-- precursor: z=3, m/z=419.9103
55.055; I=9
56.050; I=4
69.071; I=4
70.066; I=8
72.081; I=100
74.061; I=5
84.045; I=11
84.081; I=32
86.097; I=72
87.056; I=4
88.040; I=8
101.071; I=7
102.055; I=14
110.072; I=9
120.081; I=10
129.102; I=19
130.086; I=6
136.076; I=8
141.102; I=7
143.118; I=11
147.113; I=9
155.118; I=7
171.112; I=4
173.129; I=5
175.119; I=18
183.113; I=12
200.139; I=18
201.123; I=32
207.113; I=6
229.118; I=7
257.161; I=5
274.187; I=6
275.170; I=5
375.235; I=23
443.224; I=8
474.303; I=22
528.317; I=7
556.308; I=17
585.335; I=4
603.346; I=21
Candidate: KAGEGIVEVTVR
Estimated confidence: very strong
Competing matches: -
Mods: none; Formula: C54H96N16O18; Calculated monoisotopic mass: 1256.7089 Da; Precursor mass error: +0.2 ppm; Observed mass: 1256.709 Da; Order not shown by the fragments: K1-A2, E4-G5
Fragment assignments: [(175.119, "y(1)"), (274.187, "y(2)"), (375.235, "y(3)"), (474.303, "y(4)"), (603.346, "y(5)"), (200.139, "b(2)"), (257.161, "b(3)"), (443.224, "b(5)"), (556.308, "b(6)"), (585.335, "y(5)-H2O"), (183.113, "b(2)-NH3"), (120.081, "b(3)-H2O^2+"), (528.317, "a(6)"), (143.118, "internal-GI-CO"), (171.112, "internal-GI"), (173.129, "internal-VT-CO"), (201.123, "internal-VT"), (229.118, "internal-VE"), (72.081, "Imm-V"), (74.061, "Imm-T"), (84.045, "Imm-E-H2O"), (84.081, "Imm-K-NH3"), (86.097, "Imm-L/I"), (102.055, "Imm-E")]

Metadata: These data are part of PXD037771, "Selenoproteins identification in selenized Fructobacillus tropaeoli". The sample material stems from Fructobacillus tropaeoli. Recorded for this sample: strain: CRL 2034; material: cell-free extract; medium: MRSf; time: 24 h growth; extract: size-exclusion chromatography selenium peak fraction, trypsin digest. The sample was digested using trypsin. Peptides were fragmented with HCD and the spectra were recorded on Q Exactive HF.